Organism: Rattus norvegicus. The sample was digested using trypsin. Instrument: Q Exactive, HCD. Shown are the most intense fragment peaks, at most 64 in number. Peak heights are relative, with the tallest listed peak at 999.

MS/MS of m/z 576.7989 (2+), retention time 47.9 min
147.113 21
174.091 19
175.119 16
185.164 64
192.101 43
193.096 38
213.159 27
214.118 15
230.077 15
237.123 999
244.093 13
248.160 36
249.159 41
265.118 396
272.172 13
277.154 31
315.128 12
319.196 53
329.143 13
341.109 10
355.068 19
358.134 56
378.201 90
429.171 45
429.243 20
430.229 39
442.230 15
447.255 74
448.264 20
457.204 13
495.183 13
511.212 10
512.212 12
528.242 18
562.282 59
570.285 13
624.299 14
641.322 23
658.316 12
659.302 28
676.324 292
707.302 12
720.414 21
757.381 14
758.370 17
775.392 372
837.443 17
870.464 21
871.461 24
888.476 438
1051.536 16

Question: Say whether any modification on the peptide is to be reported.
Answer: No modifications to list.

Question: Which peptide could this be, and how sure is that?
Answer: TYLVNDQATK
Estimated confidence: 0.99
Competing matches: -

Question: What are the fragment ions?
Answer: 147.113: y1, 185.164: internal LV-CO, 213.159: internal LV, 214.118: internal VN, 230.077: internal ND, 237.123: a2, 244.093: internal DQ, 248.160: y2, 249.159: internal YL-CO, 265.118: b2, 277.154: internal YL, 315.128: internal DQA, 319.196: y3, 329.143: internal VND, 358.134: internal NDQ, 378.201: b3, 429.171: internal NDQA, 429.243: y4-H2O, 430.229: y4-NH3, 442.230: internal LVND, 447.255: y4, 457.204: internal VNDQ, 562.282: y5, 658.316: y6-H2O, 659.302: y6-NH3, 676.324: y6, 757.381: y7-H2O, 758.370: y7-NH3, 775.392: y7, 870.464: y8-H2O, 888.476: y8, 1051.536: y9

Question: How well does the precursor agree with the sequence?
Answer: theoretical_mz=576.7984; error=+0.9 ppm.

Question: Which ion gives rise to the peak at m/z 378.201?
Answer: m/z 378.201 is identified as b3, representing the first 3 residues (TYL), charge 1+.

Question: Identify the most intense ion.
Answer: m/z 237.123: a2, the first 2 residues (TY), charge 1+, minus CO.

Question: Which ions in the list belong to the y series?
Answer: y1, y2, y3, y4, y5, y6, y7, y8 and y9.